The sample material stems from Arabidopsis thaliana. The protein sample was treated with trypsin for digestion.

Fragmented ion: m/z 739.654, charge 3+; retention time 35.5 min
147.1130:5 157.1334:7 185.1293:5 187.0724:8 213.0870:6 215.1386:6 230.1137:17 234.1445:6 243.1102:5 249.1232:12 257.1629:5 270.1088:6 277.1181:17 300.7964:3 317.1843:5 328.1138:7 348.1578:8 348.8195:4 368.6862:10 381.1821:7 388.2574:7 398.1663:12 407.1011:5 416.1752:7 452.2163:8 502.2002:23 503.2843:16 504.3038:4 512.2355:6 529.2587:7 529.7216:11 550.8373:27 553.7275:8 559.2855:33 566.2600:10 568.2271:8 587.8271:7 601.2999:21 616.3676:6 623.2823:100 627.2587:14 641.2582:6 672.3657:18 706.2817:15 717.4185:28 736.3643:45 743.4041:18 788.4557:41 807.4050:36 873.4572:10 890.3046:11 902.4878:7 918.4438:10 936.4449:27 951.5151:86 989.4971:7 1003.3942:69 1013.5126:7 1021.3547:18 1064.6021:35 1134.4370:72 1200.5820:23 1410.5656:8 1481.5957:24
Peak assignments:
147.1130,y1
157.1334,int. AI-28
185.1293,int. AI
234.1445,y2
243.1102,int. GNA
249.1232,int. FE-28
277.1181,int. FE
317.1843,y3-64
348.1578,int. FEA
368.6862,y7^2
381.1821,y3
452.2163,y4
502.2002,b9^2
559.2855,y6-64
566.2600,y5
623.2823,y6
641.2582,b11^2
672.3657,y7-64
736.3643,y7
743.4041,y8-64
807.4050,y8
918.4438,y9-18
936.4449,y9
1003.3942,b9
1134.4370,b10
1410.5656,b12
1481.5957,b13
Peptide: IGDDRSDEDMFEAIGNAM[Oxidation]SK
Match confidence: 0.99
Also possible: none
Mods: oxidation on M18 | Molecular formula: C89H141N25O37S2 | Explained intensity: 54% | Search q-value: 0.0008 | Protein: Probable alpha,alpha-trehalose-phosphate synthase [UDP-forming] 7 (TPS7, Q9LMI0) | Precursor neutral mass: 2215.940 Da | Residues the ladder does not order: I1-D9